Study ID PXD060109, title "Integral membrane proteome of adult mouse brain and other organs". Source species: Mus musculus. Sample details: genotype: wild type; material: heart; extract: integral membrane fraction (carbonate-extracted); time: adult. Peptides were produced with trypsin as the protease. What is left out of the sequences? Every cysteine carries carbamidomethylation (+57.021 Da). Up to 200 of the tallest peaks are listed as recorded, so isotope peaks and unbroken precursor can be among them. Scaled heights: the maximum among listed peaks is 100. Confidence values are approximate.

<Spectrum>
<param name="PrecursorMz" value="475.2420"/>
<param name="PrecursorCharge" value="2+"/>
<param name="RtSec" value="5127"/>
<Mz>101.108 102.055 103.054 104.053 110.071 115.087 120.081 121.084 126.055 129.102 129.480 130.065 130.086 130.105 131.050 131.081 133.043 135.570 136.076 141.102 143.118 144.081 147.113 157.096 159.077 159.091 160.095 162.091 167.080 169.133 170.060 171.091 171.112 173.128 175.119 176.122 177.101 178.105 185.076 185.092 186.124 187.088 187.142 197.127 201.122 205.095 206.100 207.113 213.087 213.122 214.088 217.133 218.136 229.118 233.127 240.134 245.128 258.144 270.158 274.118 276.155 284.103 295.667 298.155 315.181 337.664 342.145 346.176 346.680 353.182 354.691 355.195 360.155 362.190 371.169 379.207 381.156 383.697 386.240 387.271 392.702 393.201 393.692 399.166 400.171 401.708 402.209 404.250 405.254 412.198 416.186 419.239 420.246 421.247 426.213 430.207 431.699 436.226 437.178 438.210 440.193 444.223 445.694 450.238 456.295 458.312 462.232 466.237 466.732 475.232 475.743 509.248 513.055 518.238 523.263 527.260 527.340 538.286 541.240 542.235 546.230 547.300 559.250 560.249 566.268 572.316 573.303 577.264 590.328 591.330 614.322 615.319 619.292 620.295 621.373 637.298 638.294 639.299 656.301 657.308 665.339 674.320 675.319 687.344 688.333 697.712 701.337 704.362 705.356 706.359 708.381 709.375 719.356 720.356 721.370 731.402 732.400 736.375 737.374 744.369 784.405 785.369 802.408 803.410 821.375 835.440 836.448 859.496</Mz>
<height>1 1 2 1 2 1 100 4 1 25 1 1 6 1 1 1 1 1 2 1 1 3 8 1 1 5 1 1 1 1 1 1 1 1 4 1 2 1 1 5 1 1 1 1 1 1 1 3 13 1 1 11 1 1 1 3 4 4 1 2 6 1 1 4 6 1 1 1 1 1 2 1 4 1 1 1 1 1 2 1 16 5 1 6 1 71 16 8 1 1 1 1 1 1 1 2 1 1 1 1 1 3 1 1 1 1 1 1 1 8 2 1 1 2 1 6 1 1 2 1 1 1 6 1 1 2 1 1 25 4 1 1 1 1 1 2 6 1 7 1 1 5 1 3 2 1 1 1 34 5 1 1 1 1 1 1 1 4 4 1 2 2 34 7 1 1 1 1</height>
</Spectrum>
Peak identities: 120.08: immonium F, 401.71: y6++, 802.41: y6+, 705.36: y5+, 590.33: y4+, 129.10: y1-H2O+, 392.70: y6-H2O++, 402.21: y6++ 13C, 213.09: internal PD, 217.13: a2+, 147.11: y1+, 404.25: y3+, 803.41: y6+ 13C, 656.30: internal PDWKE, 559.25: internal DWKE, 399.17: internal PDW, 527.26: internal PDWK, 315.18: internal WK, 276.16: y2+, 130.09: y1-NH3+, 706.36: y5+ 13C, 159.09: immonium W, 185.09: internal PD-CO, 393.20: y6-H2O++ 13C, 258.14: y2-H2O+, 245.13: b2+, 591.33: y4+ 13C, 121.08: immonium F 13C, 360.16: b3+, 687.34: y5-H2O+, 444.22: internal WKE, 784.41: y6-H2O+, 688.33: y5-NH3+, 386.24: y3-H2O+, 430.21: internal DWK, 572.32: y4-H2O+, 518.24: a4+, 353.18: y5++, 657.31: internal PDWKE 13C, 466.24: parent-H2O++, 573.30: y4-NH3+, 546.23: b4+, 405.25: y3+ 13C, 560.25: internal DWKE 13C, 102.06: immonium E, 426.21: internal WKE-H2O, 342.15: b3-H2O+, 218.14: a2+ 13C, 466.73: parent-NH3++, 295.67: y4++, 214.09: internal PD 13C, 101.11: immonium K, 400.17: internal PDW 13C, 337.66: b5++, 160.10: immonium W 13C
Suggested sequence: FPDWKEK
P(correct): 99%
Elemental formula: C46H64N10O12
Calculated mass: 948.4705 Da
Precursor error: -1.1 ppm
Share of listed intensity explained: 80%
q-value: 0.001
Observed mass: 948.469 Da
Cleavage: one end was not made by the enzyme
Residues whose order the peaks leave open: none